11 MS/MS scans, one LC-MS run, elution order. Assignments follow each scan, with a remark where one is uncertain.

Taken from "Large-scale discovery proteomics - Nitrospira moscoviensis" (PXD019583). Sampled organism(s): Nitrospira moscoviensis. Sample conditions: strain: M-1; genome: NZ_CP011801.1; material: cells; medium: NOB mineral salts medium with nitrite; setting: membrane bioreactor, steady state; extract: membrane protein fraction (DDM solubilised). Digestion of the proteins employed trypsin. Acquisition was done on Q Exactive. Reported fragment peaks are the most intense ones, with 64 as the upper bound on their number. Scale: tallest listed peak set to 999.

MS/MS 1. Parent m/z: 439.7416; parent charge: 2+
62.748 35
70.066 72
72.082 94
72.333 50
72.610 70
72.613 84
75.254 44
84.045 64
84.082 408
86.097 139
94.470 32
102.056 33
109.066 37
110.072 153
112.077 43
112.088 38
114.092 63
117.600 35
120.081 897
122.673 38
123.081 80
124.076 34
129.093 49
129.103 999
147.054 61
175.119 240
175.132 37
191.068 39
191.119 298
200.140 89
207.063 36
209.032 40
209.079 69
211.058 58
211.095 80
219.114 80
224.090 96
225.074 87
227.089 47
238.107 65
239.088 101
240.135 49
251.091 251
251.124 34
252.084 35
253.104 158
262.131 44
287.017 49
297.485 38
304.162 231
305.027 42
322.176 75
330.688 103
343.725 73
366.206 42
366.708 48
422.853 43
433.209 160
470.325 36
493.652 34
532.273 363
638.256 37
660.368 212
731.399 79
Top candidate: FAKVEER - 0.99
Peak assignments: 175.119 y1, 304.162 y2, 433.209 y3, 532.273 y4, 660.368 y5, 330.688 y5²⁺, 731.399 y6, 366.206 y6²⁺, 219.114 b2, 322.176 y5-NH3²⁺, 191.119 a2, 72.082 imm V, 84.045 imm E-H2O, 84.082 imm K-NH3, 102.056 imm E, 112.088 imm R-NH3, 120.081 imm F

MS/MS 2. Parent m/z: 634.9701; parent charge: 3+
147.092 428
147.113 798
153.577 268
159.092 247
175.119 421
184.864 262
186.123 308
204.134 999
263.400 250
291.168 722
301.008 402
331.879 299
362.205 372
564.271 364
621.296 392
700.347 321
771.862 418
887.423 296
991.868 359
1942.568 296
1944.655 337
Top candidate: RGATERDGFHNWNASGK - 0.90
Peak assignments: 147.113 y1, 204.134 y2, 291.168 y3, 362.205 y4, 564.271 b10²⁺, 621.296 b11²⁺, 186.123 y2-H2O, 159.092 imm W

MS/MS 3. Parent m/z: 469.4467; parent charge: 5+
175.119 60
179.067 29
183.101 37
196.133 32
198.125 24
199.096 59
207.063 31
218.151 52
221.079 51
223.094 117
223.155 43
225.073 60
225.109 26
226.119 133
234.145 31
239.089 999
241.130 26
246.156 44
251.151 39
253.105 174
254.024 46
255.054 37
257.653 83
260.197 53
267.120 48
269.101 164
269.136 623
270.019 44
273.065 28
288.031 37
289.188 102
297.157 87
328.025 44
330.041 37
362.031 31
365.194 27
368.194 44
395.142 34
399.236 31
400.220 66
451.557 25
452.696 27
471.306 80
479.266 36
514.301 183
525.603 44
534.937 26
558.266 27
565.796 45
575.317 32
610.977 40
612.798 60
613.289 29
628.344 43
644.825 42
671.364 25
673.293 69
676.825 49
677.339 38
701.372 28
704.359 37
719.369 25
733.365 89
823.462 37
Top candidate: M[+15.9949]DKRTPGVGEHQLHINPQAAK - 0.90
Peak assignments: 218.151 y2, 289.188 y3, 514.301 y5, 257.653 y5²⁺, 628.344 y6, 612.798 b11²⁺, 676.825 b12²⁺, 451.557 b12³⁺, 733.365 b13²⁺, 534.937 b14³⁺, 399.236 y4-H2O, 400.220 y4-NH3

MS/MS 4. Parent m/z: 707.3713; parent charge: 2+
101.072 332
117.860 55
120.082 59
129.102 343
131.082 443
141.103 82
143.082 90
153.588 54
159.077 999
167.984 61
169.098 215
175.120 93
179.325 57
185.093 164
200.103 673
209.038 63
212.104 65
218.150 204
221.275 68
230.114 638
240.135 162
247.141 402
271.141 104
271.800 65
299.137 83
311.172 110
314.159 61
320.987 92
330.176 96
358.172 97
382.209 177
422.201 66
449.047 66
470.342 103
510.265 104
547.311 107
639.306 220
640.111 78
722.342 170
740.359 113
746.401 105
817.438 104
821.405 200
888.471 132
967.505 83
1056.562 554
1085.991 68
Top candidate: SAAQPAAAAQETVKA - 0.99
Peak assignments: 218.150 y2, 547.311 y5, 746.401 y7, 817.438 y8, 888.471 y9, 1056.562 y11, 159.077 b2, 230.114 b3, 358.172 b4, 212.104 b3-H2O, 722.342 b9-NH3, 131.082 a2, 330.176 a4, 141.103 internal-PA-CO, 143.082 internal-AA, 169.098 internal-PA, 200.103 internal-AQ, 240.135 internal-PAA, 271.141 internal-AAQ, 311.172 internal-PAAA, 382.209 internal-PAAAA, 510.265 internal-PAAAAQ, 101.072 imm Q

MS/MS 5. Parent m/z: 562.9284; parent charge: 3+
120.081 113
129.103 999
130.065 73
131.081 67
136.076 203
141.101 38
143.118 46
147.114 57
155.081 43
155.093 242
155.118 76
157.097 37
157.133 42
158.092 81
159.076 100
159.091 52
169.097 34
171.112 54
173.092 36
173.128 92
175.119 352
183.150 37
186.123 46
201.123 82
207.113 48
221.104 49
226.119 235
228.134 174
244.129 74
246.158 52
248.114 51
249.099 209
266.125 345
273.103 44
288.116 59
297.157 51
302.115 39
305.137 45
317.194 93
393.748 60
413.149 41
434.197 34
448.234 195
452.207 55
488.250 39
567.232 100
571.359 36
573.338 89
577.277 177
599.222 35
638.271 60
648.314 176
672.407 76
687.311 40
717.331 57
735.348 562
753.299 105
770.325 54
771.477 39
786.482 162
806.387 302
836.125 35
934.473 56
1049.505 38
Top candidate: HQWDADKASAEMAAR - 0.99
Peak assignments: 175.119 y1, 246.158 y2, 317.194 y3, 448.234 y4, 577.277 y5, 648.314 y6, 735.348 y7, 806.387 y8, 934.473 y9, 1049.505 y10, 266.125 b2, 452.207 b3, 567.232 b4, 638.271 b5, 753.299 b6, 158.092 y1-NH3, 717.331 y7-H2O, 248.114 b2-H2O, 249.099 b2-NH3, 434.197 b3-H2O, 131.081 internal-AS-CO, 159.076 internal-AS, 244.129 internal-DK, 302.115 internal-WD, 159.091 imm W

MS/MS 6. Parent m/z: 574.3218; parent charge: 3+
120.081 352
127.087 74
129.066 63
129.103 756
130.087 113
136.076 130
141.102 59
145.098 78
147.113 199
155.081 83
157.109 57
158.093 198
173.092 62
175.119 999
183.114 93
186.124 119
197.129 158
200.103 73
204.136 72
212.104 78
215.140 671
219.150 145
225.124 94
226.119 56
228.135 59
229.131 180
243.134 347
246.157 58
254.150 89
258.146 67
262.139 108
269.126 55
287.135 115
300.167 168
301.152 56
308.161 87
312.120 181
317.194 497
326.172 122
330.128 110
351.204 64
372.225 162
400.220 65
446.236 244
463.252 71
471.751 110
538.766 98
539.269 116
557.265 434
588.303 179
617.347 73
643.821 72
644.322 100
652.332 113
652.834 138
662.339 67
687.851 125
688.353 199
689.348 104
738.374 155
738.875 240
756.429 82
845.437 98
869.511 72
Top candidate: IEFVGADGKTTVLKDK - 0.60
Peak assignments: 147.113 y1, 262.139 y2, 243.134 b2, 129.103 y1-H2O, 130.087 y1-NH3, 372.225 y3-H2O, 225.124 b2-H2O, 215.140 a2, 120.081 imm F

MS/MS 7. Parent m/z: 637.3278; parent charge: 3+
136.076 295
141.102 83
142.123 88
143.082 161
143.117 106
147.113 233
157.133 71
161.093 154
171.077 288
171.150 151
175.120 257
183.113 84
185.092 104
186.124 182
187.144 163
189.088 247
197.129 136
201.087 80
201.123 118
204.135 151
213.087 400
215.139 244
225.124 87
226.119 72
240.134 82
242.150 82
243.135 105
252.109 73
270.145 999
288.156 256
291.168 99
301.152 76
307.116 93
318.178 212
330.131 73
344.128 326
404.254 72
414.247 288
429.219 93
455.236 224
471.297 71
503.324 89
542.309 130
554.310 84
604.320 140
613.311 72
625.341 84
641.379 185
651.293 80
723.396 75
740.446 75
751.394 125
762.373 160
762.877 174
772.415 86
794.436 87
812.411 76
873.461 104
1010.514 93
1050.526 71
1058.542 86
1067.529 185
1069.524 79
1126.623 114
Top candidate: STVVPDMIGHTFAVHNGK - 0.99
Peak assignments: 147.113 y1, 204.135 y2, 318.178 y3, 455.236 y4, 554.310 y5, 625.341 y6, 772.415 y7, 873.461 y8, 1010.514 y9, 1067.529 y10, 762.373 y14²⁺, 189.088 b2, 288.156 b3, 186.124 y2-H2O, 301.152 y3-NH3, 1050.526 y10-NH3, 171.077 b2-H2O, 270.145 b3-H2O, 161.093 a2, 344.128 internal-PDM, 651.293 internal-PDMIGH, 762.877 y14²⁺ M+1
Likely also present: LTAEEIKTGDIVVQPAAR, 3+, precursor 637.69. Ions: 175.120 y1, 215.139 b2, 414.247 y4, 542.309 y5, 641.379 y6, 740.446 y7, 1058.542 b10, 1126.623 y11

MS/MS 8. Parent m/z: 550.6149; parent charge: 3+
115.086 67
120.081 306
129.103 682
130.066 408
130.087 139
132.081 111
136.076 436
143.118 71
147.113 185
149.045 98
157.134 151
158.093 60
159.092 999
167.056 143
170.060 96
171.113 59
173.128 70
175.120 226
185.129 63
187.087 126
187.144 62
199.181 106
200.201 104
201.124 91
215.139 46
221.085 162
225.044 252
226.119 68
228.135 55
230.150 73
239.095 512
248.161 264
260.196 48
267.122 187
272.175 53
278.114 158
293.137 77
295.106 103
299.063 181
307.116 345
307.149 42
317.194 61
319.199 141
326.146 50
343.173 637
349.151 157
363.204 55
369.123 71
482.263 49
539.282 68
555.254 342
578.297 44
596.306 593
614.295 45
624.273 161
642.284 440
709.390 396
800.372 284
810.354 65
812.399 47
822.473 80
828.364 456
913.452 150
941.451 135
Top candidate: RADPDSWIIGGYATK - 0.99
Peak assignments: 147.113 y1, 248.161 y2, 319.199 y3, 482.263 y4, 539.282 y5, 596.306 y6, 709.390 y7, 822.473 y8, 343.173 b3, 555.254 b5, 642.284 b6, 828.364 b7, 941.451 b8, 129.103 y1-H2O, 130.087 y1-NH3, 230.150 y2-H2O, 578.297 y6-H2O, 326.146 b3-NH3, 624.273 b6-H2O, 810.354 b7-H2O, 614.295 a6, 800.372 a7, 913.452 a8, 143.118 internal-IG-CO, 171.113 internal-IG, 228.135 internal-IGG, 278.114 internal-GGY, 349.151 internal-GGYA, 136.076 imm Y, 159.092 imm W

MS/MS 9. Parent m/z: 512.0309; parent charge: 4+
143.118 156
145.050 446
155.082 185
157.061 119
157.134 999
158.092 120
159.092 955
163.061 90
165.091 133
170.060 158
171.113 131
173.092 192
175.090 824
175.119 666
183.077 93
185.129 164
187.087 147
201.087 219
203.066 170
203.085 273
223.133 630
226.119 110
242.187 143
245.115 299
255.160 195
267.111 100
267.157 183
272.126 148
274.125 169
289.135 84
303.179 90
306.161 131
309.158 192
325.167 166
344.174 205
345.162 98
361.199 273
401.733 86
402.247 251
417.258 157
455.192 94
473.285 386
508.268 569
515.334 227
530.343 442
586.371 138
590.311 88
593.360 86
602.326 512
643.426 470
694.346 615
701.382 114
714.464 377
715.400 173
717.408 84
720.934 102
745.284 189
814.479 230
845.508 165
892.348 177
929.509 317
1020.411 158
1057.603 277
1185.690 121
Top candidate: AMEAAMAALKKDVIEAVQR - 0.99
Peak assignments: 175.119 y1, 303.179 y2, 402.247 y3, 473.285 y4, 602.326 y5, 814.479 y7, 929.509 y8, 1057.603 y9, 1185.690 y10, 593.360 y10²⁺, 720.934 y13²⁺, 203.085 b2, 158.092 y1-NH3, 175.090 a2, 272.126 internal-EAA, 274.125 internal-AAM, 345.162 internal-AAMA
Likely also present: AISDFEHEFQMALINRK, 4+, precursor 513.01. Ions: 185.129 b2, 417.258 y3, 530.343 y4, 643.426 y5, 714.464 y6, 845.508 y7

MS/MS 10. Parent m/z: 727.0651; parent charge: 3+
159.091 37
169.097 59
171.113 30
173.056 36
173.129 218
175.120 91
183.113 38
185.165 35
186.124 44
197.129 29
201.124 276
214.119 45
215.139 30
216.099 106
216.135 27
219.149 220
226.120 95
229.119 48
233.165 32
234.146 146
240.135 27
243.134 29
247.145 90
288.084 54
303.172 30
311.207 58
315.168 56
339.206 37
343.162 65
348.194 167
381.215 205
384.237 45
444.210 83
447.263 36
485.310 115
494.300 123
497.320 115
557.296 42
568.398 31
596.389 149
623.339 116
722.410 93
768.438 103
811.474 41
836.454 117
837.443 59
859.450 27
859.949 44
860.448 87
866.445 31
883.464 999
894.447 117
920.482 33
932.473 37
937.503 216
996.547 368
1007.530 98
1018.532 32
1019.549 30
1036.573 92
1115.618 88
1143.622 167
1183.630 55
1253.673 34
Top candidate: RVQLVGDDIFVTNVEIFSK - 0.99
Peak assignments: 234.146 y2, 381.215 y3, 494.300 y4, 623.339 y5, 722.410 y6, 836.454 y7, 937.503 y8, 1036.573 y9, 1183.630 y10, 384.237 b3, 497.320 b4, 596.389 b5, 768.438 b7, 883.464 b8, 996.547 b9, 1143.622 b10, 216.135 y2-H2O, 303.172 y5-H2O²⁺, 920.482 y8-NH3, 1019.549 y9-NH3, 866.445 b8-NH3, 568.398 a5, 1115.618 a10, 173.056 internal-GD, 173.129 internal-VT-CO, 183.113 internal-VT-H2O, 186.124 internal-NV-CO, 201.124 internal-VT, 214.119 internal-NV, 215.139 internal-EI-CO, 216.099 internal-TN, 219.149 internal-FV-CO, 229.119 internal-DI, 243.134 internal-EI, 247.145 internal-FV, 288.084 internal-GDD, 315.168 internal-VTN, 343.162 internal-NVE, 348.194 internal-FVT, 444.210 internal-TNVE

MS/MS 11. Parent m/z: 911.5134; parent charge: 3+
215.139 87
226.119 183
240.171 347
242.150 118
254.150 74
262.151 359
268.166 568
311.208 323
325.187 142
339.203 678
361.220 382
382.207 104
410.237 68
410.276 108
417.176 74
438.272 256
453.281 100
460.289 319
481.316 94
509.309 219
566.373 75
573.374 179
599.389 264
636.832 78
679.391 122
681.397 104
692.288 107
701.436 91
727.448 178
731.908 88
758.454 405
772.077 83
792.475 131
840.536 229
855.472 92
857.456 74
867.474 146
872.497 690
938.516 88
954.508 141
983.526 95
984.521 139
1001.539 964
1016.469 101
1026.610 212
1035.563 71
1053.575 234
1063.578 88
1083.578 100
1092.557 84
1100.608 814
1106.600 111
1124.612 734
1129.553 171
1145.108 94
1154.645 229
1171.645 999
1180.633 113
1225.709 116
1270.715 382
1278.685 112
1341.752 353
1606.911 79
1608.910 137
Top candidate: GPLGKLDWSVAPGIAVAVENGQIVVSR - 0.99
Peak assignments: 262.151 y2, 361.220 y3, 460.289 y4, 573.374 y5, 701.436 y6, 758.454 y7, 872.497 y8, 1001.539 y9, 1100.608 y10, 1171.645 y11, 1270.715 y12, 1341.752 y13, 1608.910 y16, 268.166 b3, 325.187 b4, 453.281 b5, 566.373 b6, 681.397 b7, 867.474 b8, 954.508 b9, 1053.575 b10, 1124.612 b11, 1278.685 b13, 731.908 b15²⁺, 855.472 y8-NH3, 983.526 y9-H2O, 984.521 y9-NH3, 1083.578 y10-NH3, 1035.563 b10-H2O, 1106.600 b11-H2O, 240.171 a3, 226.119 internal-APG, 242.150 internal-QI, 339.203 internal-APGI, 438.272 internal-PGIAV, 509.309 internal-PGIAVA